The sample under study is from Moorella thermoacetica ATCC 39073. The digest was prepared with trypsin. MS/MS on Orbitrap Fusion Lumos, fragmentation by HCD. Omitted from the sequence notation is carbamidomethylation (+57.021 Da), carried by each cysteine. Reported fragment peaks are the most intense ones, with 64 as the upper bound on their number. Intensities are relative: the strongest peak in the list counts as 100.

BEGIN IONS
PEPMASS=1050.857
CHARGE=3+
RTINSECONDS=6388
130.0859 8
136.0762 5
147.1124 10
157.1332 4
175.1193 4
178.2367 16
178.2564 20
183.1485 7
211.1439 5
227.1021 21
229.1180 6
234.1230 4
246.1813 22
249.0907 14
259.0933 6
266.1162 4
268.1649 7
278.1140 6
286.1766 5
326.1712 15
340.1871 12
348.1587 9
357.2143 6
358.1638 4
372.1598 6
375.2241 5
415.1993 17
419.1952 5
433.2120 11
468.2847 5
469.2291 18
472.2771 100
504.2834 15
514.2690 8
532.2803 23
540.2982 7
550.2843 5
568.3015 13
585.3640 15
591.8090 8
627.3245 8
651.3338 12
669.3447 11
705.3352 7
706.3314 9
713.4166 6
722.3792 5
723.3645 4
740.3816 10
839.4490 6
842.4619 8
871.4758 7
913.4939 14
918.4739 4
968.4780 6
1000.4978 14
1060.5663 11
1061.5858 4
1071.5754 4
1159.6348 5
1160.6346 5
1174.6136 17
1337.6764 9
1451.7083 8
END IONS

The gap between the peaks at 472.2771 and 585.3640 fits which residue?
Here the gap is 113.0869, a match for leucine or isoleucine (L/I) with its residue mass of 113.0841.

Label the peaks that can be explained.
y1 +K: 147.1124
y2 +V: 246.1813
y3 +E: 375.2241
y4 +P: 472.2771
y5 +L: 585.3640
y6 +Q: 713.4166
y6++: 357.2143
y7 +E: 842.4619
y8 +A: 913.4939
y9 +F: 1060.5663
y10 +N: 1174.6136
y11 +Y: 1337.6764
y11++: 669.3447
y12 +N: 1451.7083
b3 +ALT: 286.1766
b4 +M[Oxidation]: 433.2120
b5 +V: 532.2803
b9: 1000.4978
y1-NH3: 130.0859
b3-H2O: 268.1649
b4-H2O: 415.1993
b5-CH4SO: 468.2847
b5-H2O: 514.2690
a2: 157.1332
a5: 504.2834
int PL-CO: 183.1485
int PL: 211.1439
int PE: 227.1021
int EV: 229.1180
int TM[Oxidation]: 249.0907
int EE: 259.0933
int NY: 278.1140
int PEV: 326.1712
int PLE: 340.1871
int TM[Oxidation]V: 348.1587
int EEV: 358.1638
int PLEE: 469.2291
int PLEEV: 568.3015
Imm-Y: 136.0762

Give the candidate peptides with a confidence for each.
ALTM[Oxidation]VPLEEVTAVEEANYNFAEQLPEVK (0.99)

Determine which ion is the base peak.
That's y4 at m/z 472.2771, in other words the last 4 residues (PEVK), charge 1+.